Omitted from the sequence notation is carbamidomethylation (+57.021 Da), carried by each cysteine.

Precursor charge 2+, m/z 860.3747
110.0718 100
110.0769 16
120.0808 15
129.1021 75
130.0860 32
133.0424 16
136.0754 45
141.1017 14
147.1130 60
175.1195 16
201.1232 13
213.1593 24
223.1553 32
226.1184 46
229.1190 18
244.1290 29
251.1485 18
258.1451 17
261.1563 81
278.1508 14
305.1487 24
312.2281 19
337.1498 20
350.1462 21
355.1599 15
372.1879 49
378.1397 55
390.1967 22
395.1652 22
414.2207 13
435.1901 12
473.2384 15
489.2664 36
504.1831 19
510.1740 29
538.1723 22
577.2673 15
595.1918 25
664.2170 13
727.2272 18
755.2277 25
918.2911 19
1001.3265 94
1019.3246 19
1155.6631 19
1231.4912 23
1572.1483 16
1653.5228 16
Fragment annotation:
- 110.0718: immonium H
- 129.1021: y_1-H2O
- 130.0860: y_1-NH3
- 133.0424: immonium C(cam)
- 136.0754: immonium Y
- 147.1130: y_1
- 201.1232: internal VE-CO
- 213.1593: internal LV
- 229.1190: internal VE
- 244.1290: y_2-NH3
- 261.1563: y_2
- 312.2281: internal LVV
- 350.1462: a_3
- 372.1879: y_3-H2O
- 378.1397: b_3
- 390.1967: y_3
- 489.2664: y_4
- 510.1740: b_8^2
- 538.1723: b_4
- 595.1918: b_5
- 727.2272: a_6
- 755.2277: b_6
- 918.2911: b_7
- 1001.3265: b_8-H2O
- 1019.3246: b_8
- 1231.4912: b_10
Interpretation: [-17.0265]-QEHCGCYTLVVENK [firm, 99%]
Modifications: cyclisation to pyroglutamate on the N-terminus
Chemical formula: C72H110N20O25S2
Precursor mass error: -2.6 ppm
Intensity explained: 70%
Source protein: Myosin light chain kinase, smooth muscle (Mylk, Q6PDN3)
Location: 1324-1337
Species: Mus musculus
Observed mass: 1718.735 Da

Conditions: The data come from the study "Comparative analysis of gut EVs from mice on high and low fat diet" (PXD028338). Taxonomy: Mus musculus. Recorded for this sample: material: small intestine-derived extracellular vesicles; treatment: high-fat diet; extract: ultracentrifugation and sucrose cushion EV pellet. The digest was prepared with trypsin. These spectra were measured on Q Exactive HF.